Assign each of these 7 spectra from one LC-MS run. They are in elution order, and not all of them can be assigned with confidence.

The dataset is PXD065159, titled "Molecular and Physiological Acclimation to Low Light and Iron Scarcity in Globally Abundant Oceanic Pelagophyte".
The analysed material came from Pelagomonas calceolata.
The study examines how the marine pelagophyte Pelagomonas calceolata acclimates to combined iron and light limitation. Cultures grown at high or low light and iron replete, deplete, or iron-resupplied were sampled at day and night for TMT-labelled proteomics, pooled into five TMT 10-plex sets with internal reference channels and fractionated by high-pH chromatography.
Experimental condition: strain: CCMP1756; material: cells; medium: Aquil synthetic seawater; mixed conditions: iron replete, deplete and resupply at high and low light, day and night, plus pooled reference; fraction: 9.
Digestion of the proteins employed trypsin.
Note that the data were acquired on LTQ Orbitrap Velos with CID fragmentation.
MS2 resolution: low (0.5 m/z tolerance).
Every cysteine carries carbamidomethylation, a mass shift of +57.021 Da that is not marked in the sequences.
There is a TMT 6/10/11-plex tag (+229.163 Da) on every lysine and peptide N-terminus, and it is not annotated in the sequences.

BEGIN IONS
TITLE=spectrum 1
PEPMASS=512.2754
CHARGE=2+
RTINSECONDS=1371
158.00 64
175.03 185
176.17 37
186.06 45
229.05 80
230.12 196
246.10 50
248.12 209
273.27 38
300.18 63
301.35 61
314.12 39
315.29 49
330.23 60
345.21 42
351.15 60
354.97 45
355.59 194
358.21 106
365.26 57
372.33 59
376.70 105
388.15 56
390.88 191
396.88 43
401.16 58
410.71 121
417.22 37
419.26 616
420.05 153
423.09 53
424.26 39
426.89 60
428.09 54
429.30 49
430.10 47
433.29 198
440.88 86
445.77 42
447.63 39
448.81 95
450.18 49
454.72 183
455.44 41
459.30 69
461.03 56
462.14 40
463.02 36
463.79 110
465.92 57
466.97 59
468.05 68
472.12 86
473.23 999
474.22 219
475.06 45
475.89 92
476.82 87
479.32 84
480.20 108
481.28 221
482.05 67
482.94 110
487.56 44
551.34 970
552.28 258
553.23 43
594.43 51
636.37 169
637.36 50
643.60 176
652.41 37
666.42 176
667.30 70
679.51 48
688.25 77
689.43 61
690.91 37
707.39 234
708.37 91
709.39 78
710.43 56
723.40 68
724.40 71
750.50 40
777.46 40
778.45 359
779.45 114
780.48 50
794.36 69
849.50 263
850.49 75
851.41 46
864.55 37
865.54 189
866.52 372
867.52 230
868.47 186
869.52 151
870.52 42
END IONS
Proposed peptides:
#1 QDYAAAR 0.80
#2 something unlisted 0.20
Fragment assignments:
175.03: y1
246.10: y2
300.18: y3-17
330.23: a1
358.21: b1
473.23: b2
474.22: b2 13C
551.34: y5
552.28: y5 13C
636.37: b3
637.36: b3 13C
666.42: y6
667.30: y6 13C
707.39: b4
708.37: b4 13C
778.45: b5
779.45: b5 13C
849.50: b6
850.49: b6 13C

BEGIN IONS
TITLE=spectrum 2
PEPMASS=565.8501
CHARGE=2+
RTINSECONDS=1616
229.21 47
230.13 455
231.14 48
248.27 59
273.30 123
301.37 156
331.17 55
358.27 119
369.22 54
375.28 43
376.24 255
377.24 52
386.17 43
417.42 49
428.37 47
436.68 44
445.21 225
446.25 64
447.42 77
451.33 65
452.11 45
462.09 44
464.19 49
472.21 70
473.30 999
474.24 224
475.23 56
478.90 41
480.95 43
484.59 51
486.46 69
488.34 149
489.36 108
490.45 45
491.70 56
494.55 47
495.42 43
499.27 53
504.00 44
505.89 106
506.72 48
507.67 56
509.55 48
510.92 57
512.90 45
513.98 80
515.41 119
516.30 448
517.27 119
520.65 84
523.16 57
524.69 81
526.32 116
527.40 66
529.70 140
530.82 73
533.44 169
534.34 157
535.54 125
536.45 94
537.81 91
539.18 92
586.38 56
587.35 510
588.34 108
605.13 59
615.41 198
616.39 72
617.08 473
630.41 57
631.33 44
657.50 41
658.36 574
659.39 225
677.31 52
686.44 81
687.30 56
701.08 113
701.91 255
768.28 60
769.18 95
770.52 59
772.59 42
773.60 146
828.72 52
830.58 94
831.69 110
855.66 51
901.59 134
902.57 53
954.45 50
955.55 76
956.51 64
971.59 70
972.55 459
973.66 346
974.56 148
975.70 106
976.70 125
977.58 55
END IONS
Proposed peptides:
#1 AGSAAAPK 0.95
Fragment assignments:
273.30: a1
358.27: b2
376.24: y1
377.24: y1 13C
445.21: b3
446.25: b3 13C
473.30: y2
474.24: y2 13C
488.34: a4
516.30: b4
517.27: b4 13C
526.32: y3-18
587.35: b5
588.34: b5 13C
615.41: y4
616.39: y4 13C
630.41: a6
658.36: b6
659.39: b6 13C
686.44: y5
773.60: y6
830.58: y7

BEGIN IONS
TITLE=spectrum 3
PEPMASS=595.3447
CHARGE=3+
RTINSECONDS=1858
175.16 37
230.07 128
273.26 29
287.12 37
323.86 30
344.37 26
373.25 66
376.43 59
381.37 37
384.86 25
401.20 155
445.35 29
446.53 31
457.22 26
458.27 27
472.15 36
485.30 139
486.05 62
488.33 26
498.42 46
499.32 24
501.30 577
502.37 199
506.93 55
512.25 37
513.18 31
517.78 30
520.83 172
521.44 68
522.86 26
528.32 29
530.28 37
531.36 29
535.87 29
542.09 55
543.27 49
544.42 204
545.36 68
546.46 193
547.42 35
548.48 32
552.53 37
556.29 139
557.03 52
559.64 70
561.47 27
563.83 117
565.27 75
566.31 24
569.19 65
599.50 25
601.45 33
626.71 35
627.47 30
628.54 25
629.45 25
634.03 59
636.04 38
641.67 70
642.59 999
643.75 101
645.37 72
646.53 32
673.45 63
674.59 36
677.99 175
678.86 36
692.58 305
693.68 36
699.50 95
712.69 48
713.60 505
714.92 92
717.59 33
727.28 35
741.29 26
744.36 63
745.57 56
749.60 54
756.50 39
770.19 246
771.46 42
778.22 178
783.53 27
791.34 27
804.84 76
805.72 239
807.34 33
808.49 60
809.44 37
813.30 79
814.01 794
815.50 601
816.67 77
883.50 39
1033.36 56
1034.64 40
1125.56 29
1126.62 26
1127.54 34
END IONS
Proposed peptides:
#1 GNPNKAAGDAALAR 0.98
Fragment assignments:
175.16: y1
287.12: b1
401.20: b2
485.30: b5^2
498.42: b3
501.30: y5
502.37: y5 13C
520.83: b6^2
556.29: b7^2
642.59: b9^2
673.45: y7
674.59: y7 13C
677.99: b10^2
692.58: y12^2
713.60: b11^2
744.36: y8
770.19: b12^2
805.72: b13^2
815.50: y9
816.67: y9 13C

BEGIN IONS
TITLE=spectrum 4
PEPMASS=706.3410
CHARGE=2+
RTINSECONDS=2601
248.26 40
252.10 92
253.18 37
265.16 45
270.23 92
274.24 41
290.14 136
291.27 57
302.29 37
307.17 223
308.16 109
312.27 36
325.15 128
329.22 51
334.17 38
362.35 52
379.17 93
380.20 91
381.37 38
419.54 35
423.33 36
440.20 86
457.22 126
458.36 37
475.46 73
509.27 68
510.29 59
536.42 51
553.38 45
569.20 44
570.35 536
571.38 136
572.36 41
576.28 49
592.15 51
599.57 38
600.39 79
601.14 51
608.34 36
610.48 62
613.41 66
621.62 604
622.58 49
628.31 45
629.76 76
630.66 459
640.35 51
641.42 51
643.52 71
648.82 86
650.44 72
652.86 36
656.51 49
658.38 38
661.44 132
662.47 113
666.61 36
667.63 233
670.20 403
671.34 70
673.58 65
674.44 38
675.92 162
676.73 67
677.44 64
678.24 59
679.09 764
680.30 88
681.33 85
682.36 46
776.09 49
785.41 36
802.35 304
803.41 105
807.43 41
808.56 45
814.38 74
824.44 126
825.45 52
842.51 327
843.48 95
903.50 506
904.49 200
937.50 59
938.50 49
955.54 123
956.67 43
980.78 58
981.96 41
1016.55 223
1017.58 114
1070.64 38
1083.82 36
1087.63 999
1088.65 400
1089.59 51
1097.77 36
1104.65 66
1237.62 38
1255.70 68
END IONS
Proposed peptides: no reliable match

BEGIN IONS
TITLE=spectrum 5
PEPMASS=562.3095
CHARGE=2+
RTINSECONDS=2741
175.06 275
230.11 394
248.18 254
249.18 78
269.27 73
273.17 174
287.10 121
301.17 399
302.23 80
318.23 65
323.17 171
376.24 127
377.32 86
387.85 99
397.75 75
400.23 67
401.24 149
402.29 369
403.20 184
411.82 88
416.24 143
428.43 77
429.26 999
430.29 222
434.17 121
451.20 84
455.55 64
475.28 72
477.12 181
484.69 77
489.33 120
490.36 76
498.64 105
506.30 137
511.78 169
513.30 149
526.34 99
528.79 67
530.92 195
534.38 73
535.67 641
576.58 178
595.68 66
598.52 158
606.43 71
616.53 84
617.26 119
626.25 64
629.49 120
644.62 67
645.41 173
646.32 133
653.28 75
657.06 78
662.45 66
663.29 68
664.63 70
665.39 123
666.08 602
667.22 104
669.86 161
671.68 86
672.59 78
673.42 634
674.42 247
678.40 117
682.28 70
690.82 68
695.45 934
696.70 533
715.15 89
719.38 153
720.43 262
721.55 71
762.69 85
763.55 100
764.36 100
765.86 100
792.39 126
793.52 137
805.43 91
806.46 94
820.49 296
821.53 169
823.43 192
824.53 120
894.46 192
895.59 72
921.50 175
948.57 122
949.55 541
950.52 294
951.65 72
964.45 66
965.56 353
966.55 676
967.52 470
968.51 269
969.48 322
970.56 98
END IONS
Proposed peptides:
#1 AQPFFER 0.90
Fragment assignments:
175.06: y1
273.17: a1
301.17: b1
401.24: a2
429.26: b2
430.29: b2 13C
451.20: y3
526.34: b3
673.42: b4
674.42: b4 13C
695.45: y5
805.43: y6-18
820.49: b5
821.53: b5 13C
823.43: y6
824.53: y6 13C
949.55: b6
950.52: b6 13C

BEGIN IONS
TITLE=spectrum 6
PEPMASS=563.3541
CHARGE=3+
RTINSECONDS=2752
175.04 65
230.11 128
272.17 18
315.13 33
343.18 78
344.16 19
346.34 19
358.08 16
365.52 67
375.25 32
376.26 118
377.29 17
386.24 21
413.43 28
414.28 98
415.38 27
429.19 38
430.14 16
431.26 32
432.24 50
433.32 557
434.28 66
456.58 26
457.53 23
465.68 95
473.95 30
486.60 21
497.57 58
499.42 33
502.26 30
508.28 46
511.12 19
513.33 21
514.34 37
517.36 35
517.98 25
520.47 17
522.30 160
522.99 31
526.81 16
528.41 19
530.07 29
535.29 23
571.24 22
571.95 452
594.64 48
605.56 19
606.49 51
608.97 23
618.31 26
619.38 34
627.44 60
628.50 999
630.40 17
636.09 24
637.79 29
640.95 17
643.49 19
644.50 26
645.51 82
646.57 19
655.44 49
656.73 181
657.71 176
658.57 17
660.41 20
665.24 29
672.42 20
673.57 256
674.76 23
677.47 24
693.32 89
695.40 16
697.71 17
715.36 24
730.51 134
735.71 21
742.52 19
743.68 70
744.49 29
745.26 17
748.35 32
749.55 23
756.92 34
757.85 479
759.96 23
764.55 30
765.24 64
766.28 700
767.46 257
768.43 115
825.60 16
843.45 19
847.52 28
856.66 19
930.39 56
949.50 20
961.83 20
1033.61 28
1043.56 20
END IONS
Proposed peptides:
#1 LAQISTIKAER 0.75
#2 something unlisted 0.25
Fragment assignments:
175.04: y1
343.18: b1
375.25: y3
386.24: a2
414.28: b2
415.38: b2 13C
514.34: a3
517.36: y7^2
637.79: y9^2
655.44: b4
673.57: y10^2
693.32: b9^2
757.85: b10^2
1033.61: y7

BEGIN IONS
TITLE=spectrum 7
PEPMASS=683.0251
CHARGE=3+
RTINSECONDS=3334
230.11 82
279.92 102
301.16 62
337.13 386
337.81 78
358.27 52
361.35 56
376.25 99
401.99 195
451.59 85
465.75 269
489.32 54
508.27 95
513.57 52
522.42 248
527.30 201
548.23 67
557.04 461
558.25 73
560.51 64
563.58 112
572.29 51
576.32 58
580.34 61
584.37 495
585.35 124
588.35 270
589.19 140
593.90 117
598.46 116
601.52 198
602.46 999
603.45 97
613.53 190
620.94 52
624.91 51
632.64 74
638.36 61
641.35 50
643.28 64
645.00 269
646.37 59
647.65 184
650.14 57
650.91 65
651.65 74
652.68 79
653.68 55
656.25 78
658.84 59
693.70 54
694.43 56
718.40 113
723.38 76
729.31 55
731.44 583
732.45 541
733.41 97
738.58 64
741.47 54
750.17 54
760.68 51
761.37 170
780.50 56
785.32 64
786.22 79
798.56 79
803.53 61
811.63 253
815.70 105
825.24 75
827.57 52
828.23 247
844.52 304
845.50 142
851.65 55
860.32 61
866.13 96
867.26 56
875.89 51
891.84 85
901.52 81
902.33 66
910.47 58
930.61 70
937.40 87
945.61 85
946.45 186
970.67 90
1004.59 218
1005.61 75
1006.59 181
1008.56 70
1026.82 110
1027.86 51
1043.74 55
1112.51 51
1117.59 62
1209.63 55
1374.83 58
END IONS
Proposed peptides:
#1 RGDDEQLCIFGPLAAR 0.99
Fragment assignments:
279.92: b3^2
337.13: b4^2
358.27: a1
401.99: b5^2
465.75: b6^2
522.42: b7^2
527.30: y5
584.37: y6
585.35: y6 13C
602.46: b8^2
658.84: b9^2
731.44: y7
844.52: y8
845.50: y8 13C
866.13: b13^2
901.52: b14^2
930.61: b6
937.40: b15^2
1004.59: y9
1005.61: y9 13C
1117.59: y10
1374.83: y12